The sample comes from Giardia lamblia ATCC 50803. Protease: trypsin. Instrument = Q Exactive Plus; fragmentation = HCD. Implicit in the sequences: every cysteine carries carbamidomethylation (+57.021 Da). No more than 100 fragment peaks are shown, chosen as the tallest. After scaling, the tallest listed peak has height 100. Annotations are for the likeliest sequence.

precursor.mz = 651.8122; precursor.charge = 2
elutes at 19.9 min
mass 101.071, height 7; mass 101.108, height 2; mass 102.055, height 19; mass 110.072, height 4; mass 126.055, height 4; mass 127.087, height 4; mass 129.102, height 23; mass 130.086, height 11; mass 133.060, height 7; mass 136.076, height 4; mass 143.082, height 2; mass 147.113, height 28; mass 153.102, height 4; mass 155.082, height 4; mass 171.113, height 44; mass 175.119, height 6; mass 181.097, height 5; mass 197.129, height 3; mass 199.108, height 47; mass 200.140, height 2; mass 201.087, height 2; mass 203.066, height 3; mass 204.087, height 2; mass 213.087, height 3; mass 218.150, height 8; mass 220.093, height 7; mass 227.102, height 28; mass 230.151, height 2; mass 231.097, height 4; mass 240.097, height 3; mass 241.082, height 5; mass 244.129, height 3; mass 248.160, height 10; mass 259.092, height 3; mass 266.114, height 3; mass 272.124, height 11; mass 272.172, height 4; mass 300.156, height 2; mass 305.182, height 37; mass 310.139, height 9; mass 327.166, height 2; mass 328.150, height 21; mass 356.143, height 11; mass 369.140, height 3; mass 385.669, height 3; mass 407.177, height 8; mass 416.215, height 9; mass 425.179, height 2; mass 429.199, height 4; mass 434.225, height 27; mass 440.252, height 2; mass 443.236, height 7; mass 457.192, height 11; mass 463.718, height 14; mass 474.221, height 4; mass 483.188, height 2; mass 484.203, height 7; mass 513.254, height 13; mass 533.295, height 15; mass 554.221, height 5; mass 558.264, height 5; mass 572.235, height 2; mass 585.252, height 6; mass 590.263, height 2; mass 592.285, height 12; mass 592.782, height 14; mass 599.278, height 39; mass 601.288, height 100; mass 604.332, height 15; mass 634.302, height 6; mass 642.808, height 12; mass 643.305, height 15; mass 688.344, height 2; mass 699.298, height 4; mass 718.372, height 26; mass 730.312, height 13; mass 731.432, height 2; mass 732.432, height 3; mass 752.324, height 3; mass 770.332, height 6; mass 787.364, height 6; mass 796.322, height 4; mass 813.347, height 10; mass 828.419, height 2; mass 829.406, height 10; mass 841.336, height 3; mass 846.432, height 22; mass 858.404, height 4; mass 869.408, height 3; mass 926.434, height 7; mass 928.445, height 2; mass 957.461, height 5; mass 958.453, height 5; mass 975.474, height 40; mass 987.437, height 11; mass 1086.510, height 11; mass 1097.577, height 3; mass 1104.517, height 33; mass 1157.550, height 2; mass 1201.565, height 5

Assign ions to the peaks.
- y1, 147.113
- y2, 248.160
- y3, 305.182
- y4, 434.225
- y5, 533.295
- y6, 604.332
- y7, 718.372
- y8, 846.432
- y9, 975.474
- y10, 1104.517
- y11, 1201.565
- y11++, 601.288
- b2, 199.108
- b3, 328.150
- b4, 457.192
- b5, 585.252
- b6, 699.298
- b7, 770.332
- b8, 869.408
- y1-H2O, 129.102
- y1-NH3, 130.086
- y2-H2O, 230.151
- y4-H2O, 416.215
- y8-H2O, 828.419
- y8-NH3, 829.406
- y9-H2O, 957.461
- y9-NH3, 958.453
- y10-H2O, 1086.510
- y11-H2O++, 592.285
- b2-H2O, 181.097
- b3-H2O, 310.139
- b7-H2O, 752.324
- a2, 171.113
- a3, 300.156
- a4, 429.199
- precursor-H2O++, 642.808
- precursor-NH3++, 643.305
- internal-PE, 227.102
- internal-EE-CO, 231.097
- internal-EE-H2O, 241.082
- internal-EE, 259.092
- internal-PEE, 356.143
- internal-PEEQ, 484.203
- imm. Q, 101.071
- imm. K, 101.108
- imm. E, 102.055
- y11-H2O++ M+1, 592.782

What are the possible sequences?
* TPEEQNAVEGTK [confident]

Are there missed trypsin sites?
Zero.

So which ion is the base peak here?
At m/z 601.288: y11++, corresponding to the last 11 residues (PEEQNAVEGTK), charge 2+.

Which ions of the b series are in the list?
b2, b3, b4, b5, b6, b7 and b8.

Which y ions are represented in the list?
y1, y2, y3, y4, y5, y6, y7, y8, y9, y10 and y11.